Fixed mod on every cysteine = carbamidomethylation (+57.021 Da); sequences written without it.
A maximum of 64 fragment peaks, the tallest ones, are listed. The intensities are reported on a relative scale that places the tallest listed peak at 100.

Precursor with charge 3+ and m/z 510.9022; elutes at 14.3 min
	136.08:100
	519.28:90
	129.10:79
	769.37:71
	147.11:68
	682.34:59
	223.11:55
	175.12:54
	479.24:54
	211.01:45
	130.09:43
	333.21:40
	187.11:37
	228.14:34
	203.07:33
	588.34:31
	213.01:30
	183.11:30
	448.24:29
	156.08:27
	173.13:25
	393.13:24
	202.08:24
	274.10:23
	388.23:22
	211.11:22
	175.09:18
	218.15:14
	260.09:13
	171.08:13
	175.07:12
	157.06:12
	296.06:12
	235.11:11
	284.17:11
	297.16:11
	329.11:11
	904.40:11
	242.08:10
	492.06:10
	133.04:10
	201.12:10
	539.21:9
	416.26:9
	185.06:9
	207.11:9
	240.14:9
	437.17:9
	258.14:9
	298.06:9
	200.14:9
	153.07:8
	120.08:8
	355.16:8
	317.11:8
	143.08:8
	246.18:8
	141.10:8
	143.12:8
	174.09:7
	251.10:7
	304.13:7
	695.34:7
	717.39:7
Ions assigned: 147.11 = y1 | 246.18 = y2 | 333.21 = y3 | 448.24 = y4 | 519.28 = y5 | 682.34 = y6 | 769.37 = y7 | 228.14 = b2 | 129.10 = y1-H2O | 130.09 = y1-NH3 | 211.11 = b2-NH3 | 297.16 = b3-H2O | 200.14 = a2 | 242.08 = internal SDG-H2O | 260.09 = internal SDG | 274.10 = internal ADS | 317.11 = internal NSD | 437.17 = internal SYAD | 136.08 = imm Y
Match: INSDGSSTSYADSVK (99%)
Molecular formula: C62H99N17O28 | Intensity explained: 48% | Source protein: Immunoglobulin heavy variable 3-74 (IGHV3-74, A0A0B4J1X5) | Neutral mass: 1529.685 Da

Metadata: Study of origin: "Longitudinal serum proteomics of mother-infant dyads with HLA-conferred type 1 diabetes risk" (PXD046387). The specimen is from Homo sapiens. Proteolysis was carried out with trypsin. The measurements used Q Exactive HF as the mass spectrometer and HCD for fragmentation.